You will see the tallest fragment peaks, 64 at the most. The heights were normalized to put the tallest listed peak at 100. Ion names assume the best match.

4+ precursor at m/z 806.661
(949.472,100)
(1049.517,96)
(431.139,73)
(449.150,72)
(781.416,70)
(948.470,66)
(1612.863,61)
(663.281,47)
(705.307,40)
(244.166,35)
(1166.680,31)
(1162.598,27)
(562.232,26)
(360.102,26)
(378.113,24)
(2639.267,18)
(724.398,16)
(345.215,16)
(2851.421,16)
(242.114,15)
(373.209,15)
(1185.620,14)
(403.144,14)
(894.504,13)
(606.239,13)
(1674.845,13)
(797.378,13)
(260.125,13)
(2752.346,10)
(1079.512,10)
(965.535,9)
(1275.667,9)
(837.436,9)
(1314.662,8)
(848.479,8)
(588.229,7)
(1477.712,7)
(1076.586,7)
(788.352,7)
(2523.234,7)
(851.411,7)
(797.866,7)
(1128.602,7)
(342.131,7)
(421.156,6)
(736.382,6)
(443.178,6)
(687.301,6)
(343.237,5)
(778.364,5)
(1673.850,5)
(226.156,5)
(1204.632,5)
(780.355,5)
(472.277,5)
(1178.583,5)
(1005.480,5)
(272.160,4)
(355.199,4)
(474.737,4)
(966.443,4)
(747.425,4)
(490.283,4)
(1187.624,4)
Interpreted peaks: 490.283 is y4, 781.416 is y6 +PH(cam), 894.504 is y7 +L, 965.535 is y8 +A, 1128.602 is y9 +Y, 1185.620 is y10 +G, 1314.662 is y11 +E, 1673.850 is y14 +PVY, 2639.267 is y24, 2752.346 is y25 +L, 2851.421 is y26 +V, 260.125 is b3 +TTG, 373.209 is b4 +I, 472.277 is b5 +V, 242.114 is b3-H2O, 355.199 is b4-H2O, 2523.234 is b25-NH3, 345.215 is a4, 272.160 is int(TGI)
Hits:
#1 TTGIVLDAGDGVTHNVPVYEGYALPH(cam)AIMR (prob. 40%)
#2 something else (prob. 60%)
Observed mass: 3222.615 Da

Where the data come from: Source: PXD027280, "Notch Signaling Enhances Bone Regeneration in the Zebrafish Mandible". This one is from Danio rerio. Protease: trypsin. Note that the instrument was Q Exactive HF. Fragments with a clear isotope pattern were recalculated as singly charged ions.